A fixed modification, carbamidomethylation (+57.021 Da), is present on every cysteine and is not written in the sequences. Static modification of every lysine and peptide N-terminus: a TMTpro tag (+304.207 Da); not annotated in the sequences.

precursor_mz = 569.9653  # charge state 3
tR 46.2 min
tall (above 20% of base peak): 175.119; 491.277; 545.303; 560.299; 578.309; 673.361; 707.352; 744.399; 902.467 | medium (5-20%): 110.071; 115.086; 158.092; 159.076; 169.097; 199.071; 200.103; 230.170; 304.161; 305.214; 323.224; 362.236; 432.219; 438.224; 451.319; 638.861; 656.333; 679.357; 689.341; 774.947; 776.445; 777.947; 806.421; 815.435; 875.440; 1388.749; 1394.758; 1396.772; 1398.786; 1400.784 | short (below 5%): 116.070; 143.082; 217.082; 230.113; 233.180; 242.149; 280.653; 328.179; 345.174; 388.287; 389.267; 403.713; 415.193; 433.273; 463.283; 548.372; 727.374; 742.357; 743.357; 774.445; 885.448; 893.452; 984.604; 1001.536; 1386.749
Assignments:
175.12: y1 +R
304.16: y2 +E
432.22: y3 +Q
545.30: y4 +L
673.36: y5 +Q
744.40: y6 +A
815.44: y7 +A
902.47: y8 +S
1001.54: y9 +V
362.24: b1 +G
491.28: b2 +Q(deam)
578.31: b3 +S
707.35: b4 +E
806.42: b5 +V
893.45: b6 +S
158.09: y1-NH3
415.19: y3-NH3
656.33: y5-NH3
328.18: y5-H2O(2+)
727.37: y6-NH3
885.45: y8-NH3
560.30: b3-H2O
689.34: b4-H2O
875.44: b6-H2O
463.28: a2
679.36: a4
115.09: internal AA-CO
143.08: internal AA
159.08: internal SA
199.07: internal Q(deam)S-H2O
200.10: internal AQ
217.08: internal Q(deam)S
230.11: internal SAA
242.15: internal QL
305.21: whole tag
Assignment: GQ(deam)SEVSAAQLQER
Reliability: 99%
Formula: C64[13C]7H119N19[15N]2O27
Mass error: -1.1 ppm
Backbone bonds with an ion: 12 of 12
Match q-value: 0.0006
Source protein: Growth arrest-specific protein 6 (GAS6, Q14393)
Residues: 595-607
Species: Homo sapiens
Neutral mass: 1706.874 Da
Order not shown by the fragments: none

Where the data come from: The biological source of the sample is Homo sapiens. Proteins were subjected to digestion with trypsin. The spectra come from Orbitrap Exploris 480, and fragmentation was by HCD.